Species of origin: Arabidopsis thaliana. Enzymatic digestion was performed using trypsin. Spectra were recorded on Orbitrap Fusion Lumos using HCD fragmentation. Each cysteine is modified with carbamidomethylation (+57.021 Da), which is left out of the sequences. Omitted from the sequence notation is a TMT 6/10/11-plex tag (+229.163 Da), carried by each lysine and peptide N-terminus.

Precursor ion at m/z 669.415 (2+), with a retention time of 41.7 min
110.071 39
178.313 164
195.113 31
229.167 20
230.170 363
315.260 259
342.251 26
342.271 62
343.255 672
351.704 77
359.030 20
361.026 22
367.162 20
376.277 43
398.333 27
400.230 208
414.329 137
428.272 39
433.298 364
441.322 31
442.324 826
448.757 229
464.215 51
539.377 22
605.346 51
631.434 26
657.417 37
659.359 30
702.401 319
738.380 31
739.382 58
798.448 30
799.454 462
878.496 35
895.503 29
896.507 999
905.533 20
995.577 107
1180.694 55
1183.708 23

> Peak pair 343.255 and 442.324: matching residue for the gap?
A difference of 99.069 is observed; it matches valine (V), residue mass 99.068.

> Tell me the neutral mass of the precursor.
1336.815 Da [(m/z − 1.00728) × 2].

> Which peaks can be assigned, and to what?
195.113,PP internal
230.170,cleaved tag
315.260,a1
343.255,b1
351.704,y5²⁺
367.162,PPGD internal
376.277,y1
400.230,y6²⁺
414.329,a2
433.298,y2
442.324,b2
448.757,y7²⁺
464.215,PPPGD internal
539.377,b3
605.346,y4
702.401,y5
799.454,y6
878.496,y7-H2O
896.507,y7
905.533,b7
995.577,y8

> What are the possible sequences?
IVPPPGDGK, probability 99%